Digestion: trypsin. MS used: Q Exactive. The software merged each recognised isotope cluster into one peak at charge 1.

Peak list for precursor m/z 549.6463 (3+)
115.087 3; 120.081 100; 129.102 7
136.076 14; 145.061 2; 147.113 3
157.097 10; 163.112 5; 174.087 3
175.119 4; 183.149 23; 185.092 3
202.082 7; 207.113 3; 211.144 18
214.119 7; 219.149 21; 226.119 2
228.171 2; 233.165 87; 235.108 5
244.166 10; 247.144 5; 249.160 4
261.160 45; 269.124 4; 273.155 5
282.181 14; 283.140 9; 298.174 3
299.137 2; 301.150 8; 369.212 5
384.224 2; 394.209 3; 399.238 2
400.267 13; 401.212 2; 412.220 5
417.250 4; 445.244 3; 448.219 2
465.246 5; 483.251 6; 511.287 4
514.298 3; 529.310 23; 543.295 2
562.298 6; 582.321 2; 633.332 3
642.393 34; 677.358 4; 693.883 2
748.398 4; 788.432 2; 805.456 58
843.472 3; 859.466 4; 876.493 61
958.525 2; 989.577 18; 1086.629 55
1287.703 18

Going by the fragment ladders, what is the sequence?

Precursor record: m/z 549.6463 | charge 3+ | neutral mass 1645.917 Da.

From a start of water plus a proton (19.018), the y ions read from the C-terminal end:
y1 147.113: +128.095 = K
y2 244.166: +97.053 = P
y3 400.267: +156.101 = R
y4 529.310: +129.043 = E
y5 642.393: +113.083 = L/I
y6 805.456: +163.063 = Y
y7 876.493: +71.037 = A
y8 989.577: +113.084 = L/I
y9 1086.629: +97.052 = P
y? 1287.703: +201.074 = a gap that could be N + S
From the final y ion to the full peptide (MH+): 359.22 = an unassigned stretch

With a proton (1.007) as the starting point, the b ladder from the N-terminus reads:
b2 261.160: +260.153 = a gap that could be F + L/I
b? 417.250: +156.090 = a gap that could be R, or G + V

Across the two ladders, b 261.160 to the complement of y 1287.703: 99.07 = V
Across the two ladders, b 417.250 to the complement of y 1287.703: 57.02 = G
Across the two ladders, b 417.250 to the complement of y 1086.629: 144.05 = a gap that could be G + S

So far the sequence reads [260.153 Da]VG[144.05 Da]PLAYLERPK, with masses in place of the unread parts. L = Leu or Ile.

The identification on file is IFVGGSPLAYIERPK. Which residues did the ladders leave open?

IF accounts for the 260.153 gap (calc. 260.152).
GS accounts for the 144.05 gap (calc. 144.053).
The whole peptide comes to 1645.919 Da, against 1645.917 measured.

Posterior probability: 0.99
Fragment matches:
ion	m/z
imm(F)	120.081
y1-18	129.102
imm(Y)	136.076
int. GS	145.061
y1	147.113
int. VG	157.097
int. PL-28	183.149
int. SP	185.092
int. GGS	202.082
int. AY-28	207.113
int. PL	211.144
int. VGG	214.119
int. FV-28	219.149
a2	233.165
int. AY	235.108
y2	244.166
int. FV	247.144
b2	261.160
int. PLA	282.181
int. SPL	298.174
int. GGSP	299.137
int. VGGS	301.150
int. SPLA	369.212
b4-18	399.238
y3	400.267
b4	417.250
int. PLAY	445.244
y4	529.310
b6-18	543.295
int. YIER	562.298
y5	642.393
y6-17	788.432
y6	805.456
y7-17	859.466
y7	876.493
y8	989.577
y9	1086.629
y12	1287.703